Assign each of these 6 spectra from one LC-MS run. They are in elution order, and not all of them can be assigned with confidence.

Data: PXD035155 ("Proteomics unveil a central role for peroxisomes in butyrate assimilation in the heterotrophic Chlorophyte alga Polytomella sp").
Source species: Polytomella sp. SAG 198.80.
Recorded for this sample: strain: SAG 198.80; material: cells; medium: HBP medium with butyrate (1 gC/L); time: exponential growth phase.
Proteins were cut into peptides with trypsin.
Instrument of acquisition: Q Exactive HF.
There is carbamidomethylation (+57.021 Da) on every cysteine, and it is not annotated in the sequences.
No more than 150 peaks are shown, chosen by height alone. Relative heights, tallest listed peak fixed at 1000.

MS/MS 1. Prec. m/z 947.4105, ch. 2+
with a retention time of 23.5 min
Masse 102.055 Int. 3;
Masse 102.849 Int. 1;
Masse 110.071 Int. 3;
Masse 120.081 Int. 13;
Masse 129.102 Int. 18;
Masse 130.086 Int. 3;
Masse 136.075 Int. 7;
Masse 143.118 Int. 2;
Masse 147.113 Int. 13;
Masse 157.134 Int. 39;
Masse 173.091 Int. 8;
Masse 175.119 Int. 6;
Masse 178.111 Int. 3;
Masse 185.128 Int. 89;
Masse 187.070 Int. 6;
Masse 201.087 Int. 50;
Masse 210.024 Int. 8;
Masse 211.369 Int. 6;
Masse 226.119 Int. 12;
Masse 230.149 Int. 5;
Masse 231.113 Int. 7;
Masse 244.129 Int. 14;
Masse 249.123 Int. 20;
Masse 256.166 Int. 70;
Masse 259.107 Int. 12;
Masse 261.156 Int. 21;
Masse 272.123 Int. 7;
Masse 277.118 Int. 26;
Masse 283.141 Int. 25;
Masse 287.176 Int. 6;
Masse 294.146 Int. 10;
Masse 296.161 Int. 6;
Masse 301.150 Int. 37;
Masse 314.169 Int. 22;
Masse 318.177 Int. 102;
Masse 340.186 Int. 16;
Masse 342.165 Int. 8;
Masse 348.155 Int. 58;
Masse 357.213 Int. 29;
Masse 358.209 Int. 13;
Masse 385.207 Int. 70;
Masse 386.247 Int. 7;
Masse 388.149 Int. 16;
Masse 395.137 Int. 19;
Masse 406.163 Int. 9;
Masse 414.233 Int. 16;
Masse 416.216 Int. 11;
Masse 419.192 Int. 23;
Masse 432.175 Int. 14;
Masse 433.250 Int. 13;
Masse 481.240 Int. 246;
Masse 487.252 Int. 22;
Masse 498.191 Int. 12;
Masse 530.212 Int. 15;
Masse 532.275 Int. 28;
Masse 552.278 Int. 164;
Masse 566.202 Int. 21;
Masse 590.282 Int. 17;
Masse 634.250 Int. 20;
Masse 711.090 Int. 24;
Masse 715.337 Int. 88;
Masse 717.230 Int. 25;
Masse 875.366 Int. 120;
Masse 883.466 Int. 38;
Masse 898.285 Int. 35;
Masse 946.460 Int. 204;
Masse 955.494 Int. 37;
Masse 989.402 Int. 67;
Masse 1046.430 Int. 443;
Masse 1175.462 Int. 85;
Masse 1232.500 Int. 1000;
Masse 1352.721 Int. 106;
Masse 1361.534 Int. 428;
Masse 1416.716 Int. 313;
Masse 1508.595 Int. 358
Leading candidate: not identified

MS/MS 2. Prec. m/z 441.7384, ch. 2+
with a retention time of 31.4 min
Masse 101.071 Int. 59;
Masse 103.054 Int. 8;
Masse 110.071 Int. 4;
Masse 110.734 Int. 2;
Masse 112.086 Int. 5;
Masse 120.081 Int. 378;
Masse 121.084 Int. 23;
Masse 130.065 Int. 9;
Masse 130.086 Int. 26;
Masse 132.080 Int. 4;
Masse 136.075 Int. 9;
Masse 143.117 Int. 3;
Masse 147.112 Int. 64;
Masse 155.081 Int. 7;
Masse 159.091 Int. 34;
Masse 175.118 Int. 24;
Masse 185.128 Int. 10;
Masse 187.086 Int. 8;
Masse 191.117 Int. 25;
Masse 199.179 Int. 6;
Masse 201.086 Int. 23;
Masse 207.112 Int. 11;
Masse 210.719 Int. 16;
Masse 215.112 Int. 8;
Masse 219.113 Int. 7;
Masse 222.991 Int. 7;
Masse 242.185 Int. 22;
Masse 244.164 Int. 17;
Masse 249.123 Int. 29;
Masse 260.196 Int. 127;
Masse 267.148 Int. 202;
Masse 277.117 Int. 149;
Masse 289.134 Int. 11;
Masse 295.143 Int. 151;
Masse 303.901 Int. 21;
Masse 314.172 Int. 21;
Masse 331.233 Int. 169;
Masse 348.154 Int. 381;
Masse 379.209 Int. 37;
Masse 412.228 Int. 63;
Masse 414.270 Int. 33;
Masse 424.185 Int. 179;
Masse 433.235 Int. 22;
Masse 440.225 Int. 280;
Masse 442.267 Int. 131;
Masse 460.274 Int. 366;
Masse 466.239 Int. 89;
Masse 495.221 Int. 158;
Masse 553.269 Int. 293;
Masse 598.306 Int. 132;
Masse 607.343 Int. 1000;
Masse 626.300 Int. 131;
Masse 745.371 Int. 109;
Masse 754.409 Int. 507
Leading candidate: GAFFEALK [98%]
Modifications: none
Identified fragments: 607.343 [y_5] | 754.409 [y_6] | 348.154 [FEA internal] | 120.081 [Imm-F] | 460.274 [y_4] | 267.148 [FF-CO internal] | 424.185 [FFE internal] | 331.233 [y_3] | 495.221 [AFFE internal] | 295.143 [FF internal] | 277.117 [FE internal] | 442.267 [y_4-H2O] | 260.196 [y_2] | 147.112 [y_1] | 101.071 [a_2] | 249.123 [FE-CO internal] | 130.086 [y_1-NH3] | 191.117 [AF-CO internal] | 201.086 [EA internal] | 121.084 [Imm-F M+1] | 242.185 [y_2-H2O] | 314.172 [EAL internal] | 185.128 [AL internal] | 219.113 [AF internal]
Another precursor seems to contribute: RGPEWFSSFGR (3+), giving 175.118 [y_1] | 379.209 [y_3] | 440.225 [b_4] | 466.239 [y_4] | 553.269 [y_5] | 626.300 [b_5]

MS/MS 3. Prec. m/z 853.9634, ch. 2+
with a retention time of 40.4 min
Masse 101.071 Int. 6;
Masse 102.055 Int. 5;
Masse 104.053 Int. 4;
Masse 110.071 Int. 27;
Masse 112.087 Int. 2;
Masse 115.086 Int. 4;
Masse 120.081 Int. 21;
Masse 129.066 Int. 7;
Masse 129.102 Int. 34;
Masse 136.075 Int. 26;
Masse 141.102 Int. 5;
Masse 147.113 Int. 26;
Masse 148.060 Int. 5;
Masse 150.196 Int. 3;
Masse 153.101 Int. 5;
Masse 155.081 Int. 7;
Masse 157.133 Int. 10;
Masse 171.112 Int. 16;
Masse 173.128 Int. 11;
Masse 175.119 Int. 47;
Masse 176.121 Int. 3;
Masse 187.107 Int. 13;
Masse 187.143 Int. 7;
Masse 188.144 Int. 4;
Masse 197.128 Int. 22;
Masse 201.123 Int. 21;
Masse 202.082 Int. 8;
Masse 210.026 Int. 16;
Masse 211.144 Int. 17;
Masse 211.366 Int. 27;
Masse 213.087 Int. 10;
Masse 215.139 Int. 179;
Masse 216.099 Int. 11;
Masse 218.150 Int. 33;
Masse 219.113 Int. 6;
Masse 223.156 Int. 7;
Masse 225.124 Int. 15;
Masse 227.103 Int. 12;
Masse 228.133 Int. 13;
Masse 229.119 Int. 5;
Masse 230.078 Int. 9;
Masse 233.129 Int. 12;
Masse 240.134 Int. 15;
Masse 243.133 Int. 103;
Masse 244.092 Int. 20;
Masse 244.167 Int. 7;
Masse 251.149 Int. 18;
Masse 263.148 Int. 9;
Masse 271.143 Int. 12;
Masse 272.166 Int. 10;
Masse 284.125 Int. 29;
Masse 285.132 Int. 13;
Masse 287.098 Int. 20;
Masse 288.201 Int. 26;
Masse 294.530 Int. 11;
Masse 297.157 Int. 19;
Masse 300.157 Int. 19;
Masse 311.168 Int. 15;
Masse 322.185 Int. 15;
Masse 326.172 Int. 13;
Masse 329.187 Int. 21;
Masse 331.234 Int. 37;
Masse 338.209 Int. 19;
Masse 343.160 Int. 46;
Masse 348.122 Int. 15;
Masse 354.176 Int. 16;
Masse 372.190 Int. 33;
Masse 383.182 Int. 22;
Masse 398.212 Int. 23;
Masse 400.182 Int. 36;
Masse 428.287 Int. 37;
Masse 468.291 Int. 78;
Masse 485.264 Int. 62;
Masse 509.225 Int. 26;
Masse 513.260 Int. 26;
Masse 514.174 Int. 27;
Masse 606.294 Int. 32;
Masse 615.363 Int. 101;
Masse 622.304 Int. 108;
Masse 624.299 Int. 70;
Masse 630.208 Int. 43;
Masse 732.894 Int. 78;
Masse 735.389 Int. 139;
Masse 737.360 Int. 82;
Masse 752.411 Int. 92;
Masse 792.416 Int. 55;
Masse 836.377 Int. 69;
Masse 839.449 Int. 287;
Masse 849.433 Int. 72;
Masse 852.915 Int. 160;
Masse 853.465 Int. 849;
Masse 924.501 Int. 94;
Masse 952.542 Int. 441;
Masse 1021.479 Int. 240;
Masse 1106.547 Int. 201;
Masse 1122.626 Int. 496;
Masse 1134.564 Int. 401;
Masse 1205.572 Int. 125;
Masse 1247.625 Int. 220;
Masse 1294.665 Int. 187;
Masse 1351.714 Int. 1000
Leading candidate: not identified

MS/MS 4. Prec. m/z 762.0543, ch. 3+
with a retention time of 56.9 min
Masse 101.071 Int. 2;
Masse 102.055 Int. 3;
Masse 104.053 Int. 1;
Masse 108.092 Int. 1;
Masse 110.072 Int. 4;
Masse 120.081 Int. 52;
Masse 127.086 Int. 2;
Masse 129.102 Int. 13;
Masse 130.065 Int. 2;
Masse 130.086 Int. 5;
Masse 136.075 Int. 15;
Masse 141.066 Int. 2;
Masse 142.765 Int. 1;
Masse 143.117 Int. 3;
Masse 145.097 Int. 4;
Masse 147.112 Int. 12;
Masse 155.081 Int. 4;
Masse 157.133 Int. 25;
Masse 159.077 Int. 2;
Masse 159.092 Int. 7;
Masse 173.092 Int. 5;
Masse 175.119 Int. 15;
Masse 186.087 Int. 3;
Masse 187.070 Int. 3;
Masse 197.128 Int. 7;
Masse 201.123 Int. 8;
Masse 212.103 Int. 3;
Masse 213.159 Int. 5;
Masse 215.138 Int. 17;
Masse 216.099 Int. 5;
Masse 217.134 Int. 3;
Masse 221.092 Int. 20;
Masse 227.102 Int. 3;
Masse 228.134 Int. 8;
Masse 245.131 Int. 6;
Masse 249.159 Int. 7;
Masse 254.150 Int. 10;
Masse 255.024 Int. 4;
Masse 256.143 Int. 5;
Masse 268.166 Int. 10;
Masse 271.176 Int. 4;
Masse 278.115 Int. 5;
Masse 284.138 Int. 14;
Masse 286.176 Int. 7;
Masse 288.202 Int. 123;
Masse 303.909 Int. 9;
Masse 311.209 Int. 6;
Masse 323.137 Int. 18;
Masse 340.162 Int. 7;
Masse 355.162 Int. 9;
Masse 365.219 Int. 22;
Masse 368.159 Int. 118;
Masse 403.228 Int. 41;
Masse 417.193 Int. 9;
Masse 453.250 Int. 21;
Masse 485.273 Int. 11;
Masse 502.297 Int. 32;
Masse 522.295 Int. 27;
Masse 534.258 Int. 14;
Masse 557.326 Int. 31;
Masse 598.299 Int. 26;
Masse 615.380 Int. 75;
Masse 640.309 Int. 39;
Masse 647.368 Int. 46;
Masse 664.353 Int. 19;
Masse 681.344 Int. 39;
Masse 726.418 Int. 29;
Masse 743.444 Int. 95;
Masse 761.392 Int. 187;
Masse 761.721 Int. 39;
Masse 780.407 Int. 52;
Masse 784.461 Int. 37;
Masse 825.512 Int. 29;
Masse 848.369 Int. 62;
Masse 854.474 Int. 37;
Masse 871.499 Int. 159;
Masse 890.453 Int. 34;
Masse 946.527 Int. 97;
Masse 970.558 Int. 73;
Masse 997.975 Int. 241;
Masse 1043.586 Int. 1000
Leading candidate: none found

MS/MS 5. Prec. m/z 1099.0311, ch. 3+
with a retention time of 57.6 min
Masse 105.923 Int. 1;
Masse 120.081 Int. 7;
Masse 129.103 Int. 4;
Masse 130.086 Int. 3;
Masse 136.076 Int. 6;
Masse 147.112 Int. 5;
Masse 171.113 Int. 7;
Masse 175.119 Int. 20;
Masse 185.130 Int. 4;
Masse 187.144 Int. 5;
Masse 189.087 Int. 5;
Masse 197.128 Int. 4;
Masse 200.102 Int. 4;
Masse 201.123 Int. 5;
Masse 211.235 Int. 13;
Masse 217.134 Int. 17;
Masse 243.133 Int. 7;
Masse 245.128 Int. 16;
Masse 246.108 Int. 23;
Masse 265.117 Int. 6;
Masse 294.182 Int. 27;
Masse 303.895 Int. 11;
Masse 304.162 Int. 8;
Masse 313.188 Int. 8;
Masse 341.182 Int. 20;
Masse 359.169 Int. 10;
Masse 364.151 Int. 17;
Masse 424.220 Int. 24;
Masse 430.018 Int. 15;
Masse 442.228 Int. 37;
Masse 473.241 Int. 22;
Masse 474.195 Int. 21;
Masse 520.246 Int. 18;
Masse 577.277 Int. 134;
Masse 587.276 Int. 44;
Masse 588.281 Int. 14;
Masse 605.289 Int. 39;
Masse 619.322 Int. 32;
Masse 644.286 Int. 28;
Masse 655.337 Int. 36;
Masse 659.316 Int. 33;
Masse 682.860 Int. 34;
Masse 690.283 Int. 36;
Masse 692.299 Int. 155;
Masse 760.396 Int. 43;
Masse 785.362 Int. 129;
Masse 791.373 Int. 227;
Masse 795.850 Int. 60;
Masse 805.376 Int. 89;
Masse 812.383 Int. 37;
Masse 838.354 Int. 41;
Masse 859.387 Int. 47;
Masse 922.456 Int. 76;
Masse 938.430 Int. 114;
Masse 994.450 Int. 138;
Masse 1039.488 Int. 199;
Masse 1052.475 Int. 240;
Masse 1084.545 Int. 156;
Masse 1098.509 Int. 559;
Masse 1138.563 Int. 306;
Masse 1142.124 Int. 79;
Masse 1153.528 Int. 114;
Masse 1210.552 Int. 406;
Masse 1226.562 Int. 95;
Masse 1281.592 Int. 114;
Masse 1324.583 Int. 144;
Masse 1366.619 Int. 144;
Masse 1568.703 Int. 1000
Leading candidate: not identified

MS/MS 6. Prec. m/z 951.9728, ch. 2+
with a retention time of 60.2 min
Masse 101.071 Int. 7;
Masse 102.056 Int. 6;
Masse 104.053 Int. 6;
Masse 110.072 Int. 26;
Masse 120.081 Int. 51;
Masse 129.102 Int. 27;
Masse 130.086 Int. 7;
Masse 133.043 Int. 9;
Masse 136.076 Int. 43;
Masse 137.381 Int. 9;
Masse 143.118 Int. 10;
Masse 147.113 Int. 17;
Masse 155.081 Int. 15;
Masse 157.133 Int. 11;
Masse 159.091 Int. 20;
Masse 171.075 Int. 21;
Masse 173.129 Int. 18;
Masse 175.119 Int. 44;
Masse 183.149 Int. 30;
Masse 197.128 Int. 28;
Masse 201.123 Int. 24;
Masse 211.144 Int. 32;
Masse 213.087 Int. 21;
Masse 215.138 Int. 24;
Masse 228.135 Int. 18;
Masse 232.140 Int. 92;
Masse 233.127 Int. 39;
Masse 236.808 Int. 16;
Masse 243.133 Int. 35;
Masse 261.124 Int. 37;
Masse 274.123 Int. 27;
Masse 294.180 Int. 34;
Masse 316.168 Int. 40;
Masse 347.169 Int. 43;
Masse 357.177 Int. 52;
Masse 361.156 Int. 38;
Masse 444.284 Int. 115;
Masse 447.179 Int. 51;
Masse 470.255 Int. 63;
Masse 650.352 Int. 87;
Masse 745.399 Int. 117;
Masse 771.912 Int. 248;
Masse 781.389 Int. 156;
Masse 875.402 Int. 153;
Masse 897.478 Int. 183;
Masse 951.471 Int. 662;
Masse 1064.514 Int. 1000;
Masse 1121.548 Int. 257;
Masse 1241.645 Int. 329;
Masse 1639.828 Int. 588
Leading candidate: unidentified